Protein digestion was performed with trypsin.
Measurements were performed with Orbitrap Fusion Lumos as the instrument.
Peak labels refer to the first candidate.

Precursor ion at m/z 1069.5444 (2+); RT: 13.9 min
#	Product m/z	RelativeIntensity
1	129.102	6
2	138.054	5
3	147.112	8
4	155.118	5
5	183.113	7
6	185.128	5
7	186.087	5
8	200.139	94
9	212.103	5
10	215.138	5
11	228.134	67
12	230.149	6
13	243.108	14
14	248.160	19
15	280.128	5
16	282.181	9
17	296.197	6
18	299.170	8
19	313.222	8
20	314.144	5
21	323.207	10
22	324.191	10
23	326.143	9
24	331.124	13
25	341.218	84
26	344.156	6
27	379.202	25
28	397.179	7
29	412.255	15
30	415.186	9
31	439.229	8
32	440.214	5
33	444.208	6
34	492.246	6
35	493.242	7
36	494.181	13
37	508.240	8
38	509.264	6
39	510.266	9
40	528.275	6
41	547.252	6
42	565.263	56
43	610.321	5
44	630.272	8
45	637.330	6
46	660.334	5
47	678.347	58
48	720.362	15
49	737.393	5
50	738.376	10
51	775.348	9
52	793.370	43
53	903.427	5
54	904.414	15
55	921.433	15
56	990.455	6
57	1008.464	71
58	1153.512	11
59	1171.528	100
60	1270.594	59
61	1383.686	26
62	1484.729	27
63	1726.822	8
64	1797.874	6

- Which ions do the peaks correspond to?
  y1+ = 147.11, y2+ = 248.16, y3+ = 379.20, y4+ = 508.24, y5+ = 565.26, y6+ = 678.35, y7+ = 793.37, y8+ = 921.43, y9+ = 1008.46, y10+ = 1171.53, y11+ = 1270.59, y12+ = 1383.69, y13+ = 1484.73, y15+ = 1726.82, y16+ = 1797.87, b2+ = 228.13, b3+ = 341.22, b4+ = 412.26, y1-H2O+ = 129.10, y2-H2O+ = 230.15, y5-H2O+ = 547.25, y6-H2O+ = 660.33, y8-H2O+ = 903.43, y8-NH3+ = 904.41, y9-H2O+ = 990.46, y10-H2O+ = 1153.51, b3-H2O+ = 323.21, b3-NH3+ = 324.19, b6-NH3+ = 637.33, b7-H2O+ = 737.39, b7-NH3+ = 738.38, a2+ = 200.14, a3+ = 313.22, internal-LA = 185.13, internal-AN = 186.09, internal-TL = 215.14, internal-NQ = 243.11, internal-LAN = 299.17, internal-ANQ = 314.14, internal-NQT-H2O = 326.14, internal-SQD = 331.12, internal-NQT = 344.16, internal-SQDL = 444.21

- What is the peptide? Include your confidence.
  NLLANQTLVYSQDLGEMTK (99%)

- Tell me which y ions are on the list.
  y1, y2, y3, y4, y5, y6, y7, y8, y9, y10, y11, y12, y13, y15 and y16.

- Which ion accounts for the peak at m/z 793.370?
  The peak at m/z 793.370 is y7+: the last 7 residues (DLGEMTK), charge 1+.

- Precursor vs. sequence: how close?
  Referenced to the computed m/z of 1069.5435, the error is +0.8 ppm.